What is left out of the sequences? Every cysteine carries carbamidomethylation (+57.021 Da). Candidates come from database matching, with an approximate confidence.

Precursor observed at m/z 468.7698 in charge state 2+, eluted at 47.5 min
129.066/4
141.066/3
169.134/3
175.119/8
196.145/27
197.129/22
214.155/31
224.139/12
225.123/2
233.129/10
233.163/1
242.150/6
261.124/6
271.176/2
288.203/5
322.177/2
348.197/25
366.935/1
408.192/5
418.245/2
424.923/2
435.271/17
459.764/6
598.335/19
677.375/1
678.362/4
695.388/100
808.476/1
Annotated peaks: 175.119 y1+ | 288.203 y2+ | 435.271 y3+ | 598.335 y4+ | 695.388 y5+ | 348.197 y5++ | 808.476 y6+ | 242.150 b2+ | 271.176 y2-NH3+ | 418.245 y3-NH3+ | 678.362 y5-NH3+ | 224.139 b2-H2O+ | 225.123 b2-NH3+ | 322.177 b3-NH3+ | 214.155 a2+ | 459.764 precursor-H2O++ | 233.129 int. PY-CO | 261.124 int. PY | 408.192 int. PYF
Matches: {"QLPYFIR": "near certain"}
Modifications: none
Calculated monoisotopic mass: 935.5229 Da
Explained intensity: 80%
Cleavages seen: 6 of 6
Protein's organism: Homo sapiens
Measured neutral mass: 935.525 Da

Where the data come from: Sample: Homo sapiens. The protease used was trypsin. MS2 fragmentation method: HCD.